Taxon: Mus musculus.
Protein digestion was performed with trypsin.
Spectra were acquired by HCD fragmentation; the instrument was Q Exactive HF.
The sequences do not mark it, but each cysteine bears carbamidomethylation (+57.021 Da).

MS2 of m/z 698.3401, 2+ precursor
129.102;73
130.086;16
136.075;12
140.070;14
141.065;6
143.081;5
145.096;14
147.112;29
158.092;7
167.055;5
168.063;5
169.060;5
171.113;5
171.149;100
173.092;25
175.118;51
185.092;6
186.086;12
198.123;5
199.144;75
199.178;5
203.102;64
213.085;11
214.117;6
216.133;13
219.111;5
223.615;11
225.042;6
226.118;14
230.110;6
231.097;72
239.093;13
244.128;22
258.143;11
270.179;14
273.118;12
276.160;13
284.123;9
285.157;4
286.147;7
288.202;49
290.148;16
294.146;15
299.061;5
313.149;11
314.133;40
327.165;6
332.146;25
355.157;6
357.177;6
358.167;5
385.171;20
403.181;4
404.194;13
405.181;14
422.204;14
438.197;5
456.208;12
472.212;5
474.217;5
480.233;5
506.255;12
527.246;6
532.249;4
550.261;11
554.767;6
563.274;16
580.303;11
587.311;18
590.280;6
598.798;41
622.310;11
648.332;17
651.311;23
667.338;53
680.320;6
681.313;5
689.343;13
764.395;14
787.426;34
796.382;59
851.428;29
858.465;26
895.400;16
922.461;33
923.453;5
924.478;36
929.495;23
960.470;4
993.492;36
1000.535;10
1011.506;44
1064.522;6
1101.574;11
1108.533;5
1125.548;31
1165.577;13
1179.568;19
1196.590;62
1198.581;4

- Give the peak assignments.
  147.112 y1+, 294.146 y2+, 422.204 y3+, 550.261 y4+, 651.311 y5+, 764.395 y6+, 851.428 y7+, 922.461 y8+, 993.492 y9+, 1064.522 y10+, 1165.577 y11+, 231.097 b2+, 332.146 b3+, 403.181 b4+, 474.217 b5+, 129.102 y1-H2O+, 130.086 y1-NH3+, 404.194 y3-H2O+, 405.181 y3-NH3+, 532.249 y4-H2O+, 587.311 y5-CH4SO+, 787.426 y7-CH4SO+, 858.465 y8-CH4SO+, 929.495 y9-CH4SO+, 1000.535 y10-CH4SO+, 213.085 b2-H2O+, 314.133 b3-H2O+, 385.171 b4-H2O+, 456.208 b5-H2O+, 527.246 b6-H2O+, 203.102 a2+, 689.343 parent-H2O++, 214.117 internal AAA, 226.118 internal TAA-H2O, 230.110 internal AAS, 244.128 internal TAA

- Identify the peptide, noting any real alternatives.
  1. TETAAASLTQQM[Oxidation]K | 99%
Probable co-eluting peptide: VVANSKESYELR, 2+, precursor 697.86. Ions: 175.118 y1+, 199.144 b2+, 270.179 b3+, 288.202 y2+, 580.303 y4+, 667.338 y5+, 796.382 y6+, 924.478 y7+, 1011.506 y8+, 1125.548 y9+, 1196.590 y10+